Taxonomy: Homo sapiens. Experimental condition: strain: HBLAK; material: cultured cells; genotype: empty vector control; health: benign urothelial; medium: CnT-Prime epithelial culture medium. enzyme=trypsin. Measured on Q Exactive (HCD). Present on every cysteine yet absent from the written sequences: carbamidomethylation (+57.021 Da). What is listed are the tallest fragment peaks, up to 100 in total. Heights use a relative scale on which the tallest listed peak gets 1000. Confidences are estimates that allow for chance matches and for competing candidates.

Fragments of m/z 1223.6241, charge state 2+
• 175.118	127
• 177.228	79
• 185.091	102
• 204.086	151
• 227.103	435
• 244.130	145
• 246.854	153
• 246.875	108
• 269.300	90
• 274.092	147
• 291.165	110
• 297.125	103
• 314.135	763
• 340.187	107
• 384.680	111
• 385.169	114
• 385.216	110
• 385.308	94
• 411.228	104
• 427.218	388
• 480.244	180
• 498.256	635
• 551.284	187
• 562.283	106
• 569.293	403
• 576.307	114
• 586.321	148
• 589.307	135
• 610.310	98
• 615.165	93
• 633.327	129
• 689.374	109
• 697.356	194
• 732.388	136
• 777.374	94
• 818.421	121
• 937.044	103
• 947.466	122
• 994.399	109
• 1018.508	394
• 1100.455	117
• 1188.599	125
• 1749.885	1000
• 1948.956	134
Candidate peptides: {"SPELAAQPSTYLAVAEELADVSGK": 0.99}
Calculated mass: 2445.2275 Da
Error: +2.5 ppm
Explained intensity: 72%
Cleavages seen: 13 of 23
Protein: Retinol dehydrogenase 13 (RDH13, Q8NBN7)
Taxon: Homo sapiens
Assigned peaks:
y17: 1749.89
b3: 314.14
b5: 498.26
internal PE: 227.10
b6: 569.29
y10: 1018.51
b4: 427.22
b7: 697.36
b6-H2O: 551.28
b5-H2O: 480.24
internal VSG: 244.13
y19: 1948.96
internal PSTYLA: 633.33
y12: 1188.60
y9: 947.47
y8: 818.42
y6: 576.31
y3: 291.17
y7: 689.37
internal PEL: 340.19
internal PSTYL: 562.28
b2: 185.09
b8-NH3: 777.37